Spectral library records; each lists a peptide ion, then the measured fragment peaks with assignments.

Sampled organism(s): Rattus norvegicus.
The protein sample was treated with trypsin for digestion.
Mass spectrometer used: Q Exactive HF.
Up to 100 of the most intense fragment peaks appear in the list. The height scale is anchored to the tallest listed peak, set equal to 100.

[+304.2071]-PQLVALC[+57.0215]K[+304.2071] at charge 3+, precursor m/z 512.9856
mz=110.07 height=4
mz=116.02 height=1
mz=120.08 height=2
mz=136.08 height=1
mz=143.12 height=1 assignment=int VA-CO
mz=157.13 height=6 assignment=int AL-CO
mz=159.09 height=3
mz=171.11 height=1 assignment=int VA
mz=185.13 height=1 assignment=int AL
mz=185.16 height=1
mz=187.64 height=2
mz=194.65 height=2
mz=210.15 height=2
mz=226.16 height=1 assignment=y(1)(2+)
mz=230.17 height=3
mz=232.18 height=1
mz=233.18 height=3
mz=274.12 height=1 assignment=int LC[+57.0215]
mz=297.17 height=1
mz=305.21 height=11 assignment=whole tag
mz=323.22 height=2
mz=348.26 height=1
mz=388.29 height=3
mz=418.30 height=2
mz=419.29 height=8
mz=440.28 height=1
mz=450.32 height=1
mz=451.32 height=33 assignment=y(1)
mz=502.33 height=9 assignment=a(2)
mz=529.32 height=3
mz=530.33 height=85 assignment=b(2)
mz=546.36 height=2
mz=594.32 height=3 assignment=y(2)-NH3
mz=599.42 height=1
mz=610.35 height=2
mz=611.35 height=63 assignment=y(2)
mz=615.41 height=13 assignment=a(3)
mz=626.38 height=1 assignment=b(3)-NH3
mz=642.41 height=3
mz=643.41 height=100 assignment=b(3)
mz=714.48 height=4 assignment=a(4)
mz=724.43 height=21 assignment=y(3)
mz=742.48 height=27 assignment=b(4)
mz=785.52 height=1 assignment=a(5)
mz=795.47 height=19 assignment=y(4)
mz=813.52 height=25 assignment=b(5)
mz=894.54 height=2 assignment=y(5)
mz=926.60 height=2 assignment=b(6)
Probability: 0.99

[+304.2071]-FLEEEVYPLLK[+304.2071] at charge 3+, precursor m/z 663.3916
mz=110.07 height=4
mz=119.05 height=3
mz=120.08 height=18 assignment=imm. F
mz=136.08 height=55 assignment=imm. Y
mz=159.09 height=3
mz=171.11 height=2
mz=175.12 height=4
mz=181.10 height=2
mz=183.11 height=2
mz=183.15 height=21 assignment=int PL-CO
mz=199.11 height=2
mz=201.12 height=2 assignment=int EV-CO
mz=211.14 height=15 assignment=int PL
mz=229.12 height=2 assignment=int EV
mz=230.17 height=9
mz=232.18 height=2
mz=233.13 height=2 assignment=int YP-CO
mz=233.18 height=6
mz=241.08 height=4 assignment=int EE-H2O
mz=248.19 height=2
mz=259.09 height=6 assignment=int EE
mz=261.12 height=3 assignment=int YP
mz=282.18 height=4
mz=305.21 height=13 assignment=whole tag
mz=323.23 height=6
mz=347.71 height=2
mz=348.26 height=9
mz=366.27 height=1
mz=374.21 height=2 assignment=int YPL
mz=376.25 height=4
mz=387.77 height=8 assignment=y(4)(2+)
mz=388.29 height=7
mz=403.23 height=2
mz=418.30 height=4
mz=424.29 height=2 assignment=a(1)
mz=450.32 height=2
mz=451.32 height=80 assignment=y(1)
mz=452.28 height=12 assignment=b(1)
mz=465.24 height=2
mz=480.26 height=1
mz=508.34 height=2
mz=531.38 height=2
mz=533.32 height=2
mz=547.37 height=3
mz=550.32 height=3
mz=550.39 height=4
mz=562.32 height=2
mz=564.40 height=49 assignment=y(2)
mz=565.37 height=20 assignment=b(2)
mz=580.36 height=2
mz=582.36 height=3
mz=590.35 height=2
mz=618.42 height=2
mz=622.39 height=18
mz=631.34 height=4
mz=646.39 height=3
mz=651.40 height=3
mz=666.41 height=2 assignment=a(3)
mz=677.49 height=21 assignment=y(3)
mz=694.41 height=33 assignment=b(3)
mz=707.35 height=5
mz=721.46 height=2
mz=730.41 height=4
mz=774.54 height=59 assignment=y(4)
mz=795.40 height=2
mz=795.46 height=2 assignment=a(4)
mz=796.42 height=3
mz=818.47 height=2
mz=823.45 height=43 assignment=b(4)
mz=831.46 height=6
mz=854.42 height=5
mz=896.50 height=2
mz=910.50 height=2
mz=924.44 height=1
mz=924.50 height=10 assignment=a(5)
mz=928.51 height=20
mz=934.48 height=2 assignment=b(5)-H2O
mz=937.60 height=8 assignment=y(5)
mz=949.63 height=8
mz=951.49 height=1
mz=952.49 height=100 assignment=b(5)
mz=978.63 height=1
mz=995.56 height=2
mz=1023.58 height=3
mz=1033.55 height=2 assignment=b(6)-H2O
mz=1051.56 height=41 assignment=b(6)
mz=1060.60 height=3
mz=1141.69 height=7
mz=1169.58 height=2
mz=1186.63 height=3 assignment=a(7)
mz=1214.63 height=9 assignment=b(7)
mz=1221.77 height=4
mz=1225.69 height=2
mz=1254.78 height=6
mz=1449.69 height=3
mz=1454.86 height=4
mz=1537.90 height=3
mz=1539.90 height=2
mz=1556.91 height=3
mz=1730.87 height=2
Probability: 0.99

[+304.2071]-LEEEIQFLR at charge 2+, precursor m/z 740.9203
mz=110.07 height=15
mz=112.09 height=1 assignment=imm. R-NH3
mz=115.09 height=1
mz=120.08 height=14 assignment=imm. F
mz=136.08 height=4
mz=141.10 height=1
mz=155.08 height=2
mz=157.10 height=6
mz=158.09 height=2 assignment=y(1)-NH3
mz=159.09 height=2
mz=173.13 height=1
mz=175.12 height=12 assignment=y(1)
mz=179.17 height=1
mz=201.12 height=1
mz=213.09 height=1
mz=226.12 height=3
mz=227.10 height=1
mz=230.17 height=6
mz=232.18 height=2
mz=233.17 height=1
mz=233.18 height=4
mz=242.15 height=1
mz=256.17 height=7
mz=259.09 height=1
mz=271.18 height=3 assignment=y(2)-NH3
mz=288.20 height=1 assignment=y(2)
mz=303.18 height=1
mz=305.21 height=7 assignment=whole tag
mz=323.22 height=11
mz=348.26 height=4
mz=362.23 height=1
mz=388.13 height=1
mz=388.29 height=2
mz=389.22 height=1
mz=390.30 height=2 assignment=a(1)
mz=392.25 height=2
mz=418.25 height=2 assignment=y(3)-NH3
mz=418.30 height=7 assignment=b(1)
mz=435.27 height=1 assignment=y(3)
mz=440.28 height=4
mz=451.32 height=9
mz=461.30 height=1
mz=465.25 height=2
mz=475.32 height=1
mz=489.34 height=1
mz=508.34 height=2
mz=523.29 height=1
mz=538.35 height=1
mz=546.31 height=1 assignment=y(4)-NH3
mz=547.34 height=3 assignment=b(2)
mz=548.37 height=1
mz=563.33 height=2 assignment=y(4)
mz=588.40 height=2
mz=618.38 height=1
mz=676.38 height=2 assignment=b(3)
mz=676.42 height=6
mz=713.42 height=1
mz=753.38 height=2
mz=762.38 height=1
mz=777.43 height=2
mz=794.47 height=1
mz=805.42 height=12 assignment=b(4)
mz=824.41 height=1
mz=852.45 height=1
mz=853.46 height=2
mz=918.51 height=7 assignment=b(5)
mz=934.50 height=8 assignment=y(7)
mz=973.57 height=1
mz=1030.55 height=1
mz=1031.05 height=2
mz=1036.51 height=2
mz=1046.57 height=6 assignment=b(6)
mz=1056.58 height=4
mz=1063.54 height=7 assignment=y(8)
mz=1153.63 height=13
mz=1176.62 height=3
mz=1193.64 height=3 assignment=b(7)
mz=1224.67 height=1
mz=1230.63 height=1
mz=1233.65 height=1
mz=1248.66 height=3
mz=1251.67 height=5
mz=1302.67 height=8
mz=1306.68 height=17
mz=1319.14 height=2
mz=1319.69 height=59
mz=1323.16 height=4
mz=1323.71 height=100
mz=1351.70 height=13
mz=1462.82 height=2
mz=1480.83 height=72 assignment=precursor
mz=1998.11 height=1
mz=2620.26 height=1
Probability: 0.99